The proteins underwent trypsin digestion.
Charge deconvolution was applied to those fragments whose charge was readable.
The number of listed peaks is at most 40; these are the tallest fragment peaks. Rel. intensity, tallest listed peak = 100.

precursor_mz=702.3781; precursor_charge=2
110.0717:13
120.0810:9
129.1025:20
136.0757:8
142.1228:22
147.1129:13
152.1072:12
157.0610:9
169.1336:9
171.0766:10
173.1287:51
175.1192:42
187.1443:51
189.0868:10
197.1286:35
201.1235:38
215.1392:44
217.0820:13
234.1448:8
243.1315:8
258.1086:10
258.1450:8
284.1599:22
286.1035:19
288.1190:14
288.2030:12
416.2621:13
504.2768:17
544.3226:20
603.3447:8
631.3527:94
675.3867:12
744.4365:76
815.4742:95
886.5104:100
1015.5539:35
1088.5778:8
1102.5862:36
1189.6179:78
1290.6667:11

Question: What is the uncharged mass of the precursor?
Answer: 1402.742 Da, calculated as (m/z − 1.00728) × 2.

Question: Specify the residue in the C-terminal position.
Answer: R = arginine.

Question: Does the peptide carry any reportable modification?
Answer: No modifications to list.

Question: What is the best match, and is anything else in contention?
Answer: LTSSEAALSQQLR, 0.99

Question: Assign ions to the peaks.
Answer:
  171.0766 internal TS-H2O
  173.1287 internal LS-CO
  175.1192 y1
  187.1443 a2
  189.0868 internal TS
  197.1286 b2-H2O
  201.1235 internal LS
  215.1392 b2
  217.0820 internal SE
  284.1599 b3-H2O
  288.1190 internal SEA
  288.2030 y2
  416.2621 y3
  544.3226 y4
  631.3527 y5
  744.4365 y6
  815.4742 y7
  886.5104 y8
  1015.5539 y9
  1102.5862 y10
  1189.6179 y11
  1290.6667 y12

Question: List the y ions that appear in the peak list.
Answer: y1, y2, y3, y4, y5, y6, y7, y8, y9, y10, y11 and y12.

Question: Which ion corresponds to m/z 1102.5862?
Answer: Assignment for m/z 1102.5862: y10, i.e. the last 10 residues (SEAALSQQLR), charge 1+.